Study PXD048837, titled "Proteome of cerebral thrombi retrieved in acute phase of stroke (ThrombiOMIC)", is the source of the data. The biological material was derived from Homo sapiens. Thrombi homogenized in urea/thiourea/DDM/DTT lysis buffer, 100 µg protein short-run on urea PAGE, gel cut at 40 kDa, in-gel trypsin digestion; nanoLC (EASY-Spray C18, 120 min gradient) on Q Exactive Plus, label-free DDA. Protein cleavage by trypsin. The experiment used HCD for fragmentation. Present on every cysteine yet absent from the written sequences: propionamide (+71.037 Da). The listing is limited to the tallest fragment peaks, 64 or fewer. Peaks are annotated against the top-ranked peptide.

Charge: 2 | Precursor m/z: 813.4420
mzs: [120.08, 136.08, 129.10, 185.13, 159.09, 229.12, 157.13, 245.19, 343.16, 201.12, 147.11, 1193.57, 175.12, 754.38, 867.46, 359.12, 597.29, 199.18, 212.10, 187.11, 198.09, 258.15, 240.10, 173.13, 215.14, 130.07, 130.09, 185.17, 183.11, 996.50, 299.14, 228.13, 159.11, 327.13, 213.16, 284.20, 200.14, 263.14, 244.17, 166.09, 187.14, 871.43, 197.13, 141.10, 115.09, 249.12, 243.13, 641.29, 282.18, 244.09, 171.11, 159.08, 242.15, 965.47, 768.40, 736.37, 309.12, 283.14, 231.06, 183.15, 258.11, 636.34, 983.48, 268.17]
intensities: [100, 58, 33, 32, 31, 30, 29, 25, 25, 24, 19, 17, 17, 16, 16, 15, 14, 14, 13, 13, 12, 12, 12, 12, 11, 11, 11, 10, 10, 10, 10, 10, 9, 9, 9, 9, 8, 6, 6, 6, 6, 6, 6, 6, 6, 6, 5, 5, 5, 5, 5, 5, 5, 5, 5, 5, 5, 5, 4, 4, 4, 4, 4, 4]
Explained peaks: 229.12 = b2 | 245.19 = y2 | 343.16 = b3 | 201.12 = a2 | 1193.57 = b11-H2O | 754.38 = b7 | 867.46 = b8 | 258.15 = int. SVA | 996.50 = b9 | 299.14 = int. PNS | 284.20 = int. VAL | 641.29 = b6 | 736.37 = b7-H2O
Assignment: VENPNSLLEQSVALL
Conf.: 99%
Modified residues: none
Formula: C71H120N18O25
Precursor error: +1.4 ppm
Share of listed intensity explained: 24%
Backbone bonds with an ion: 7 of 14
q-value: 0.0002
Source protein: Ankyrin-1 (ANK1, P16157)
Species: Homo sapiens
Residues the ladder does not order: V1-E2, P4-S6, Q10-A13